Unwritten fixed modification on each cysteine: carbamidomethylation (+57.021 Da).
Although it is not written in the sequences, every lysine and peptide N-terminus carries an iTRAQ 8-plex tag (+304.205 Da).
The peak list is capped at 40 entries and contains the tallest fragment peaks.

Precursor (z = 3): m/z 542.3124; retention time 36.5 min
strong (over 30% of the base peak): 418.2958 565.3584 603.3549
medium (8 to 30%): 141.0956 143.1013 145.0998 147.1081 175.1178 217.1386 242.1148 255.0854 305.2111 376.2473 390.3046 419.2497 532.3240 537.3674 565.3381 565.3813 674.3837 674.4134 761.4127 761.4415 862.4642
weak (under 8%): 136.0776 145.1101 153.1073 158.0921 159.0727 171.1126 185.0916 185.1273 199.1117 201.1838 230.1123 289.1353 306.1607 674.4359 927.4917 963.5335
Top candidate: IFPTTSAAILMR - near certain
Mods: only the fixed ones | Calculated mass: 1623.9325 Da | Precursor error: -10.5 ppm | Intensity explained: 63%
Fragment matches:
m/z 418.2958: b1
m/z 565.3584: b2
m/z 603.3549: y5
m/z 175.1178: y1
m/z 305.2111: cleaved tag
m/z 761.4415: y7
m/z 532.3240: y4
m/z 419.2497: y3
m/z 390.3046: a1
m/z 537.3674: a2
m/z 674.4134: y6
m/z 289.1353: y2-17
m/z 306.1607: y2
m/z 158.0921: y1-17
m/z 185.1273: AI internal
m/z 963.5335: y9
m/z 230.1123: SAA internal

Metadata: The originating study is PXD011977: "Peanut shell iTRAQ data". Sample source (organism): Arachis hypogaea. Experimental condition: run type: fraction series; material: shell; extract: high-pH reversed-phase peptide fraction; itraq channels: mixed treatment conditions. Enzyme: trypsin. MS used: TripleTOF 5600.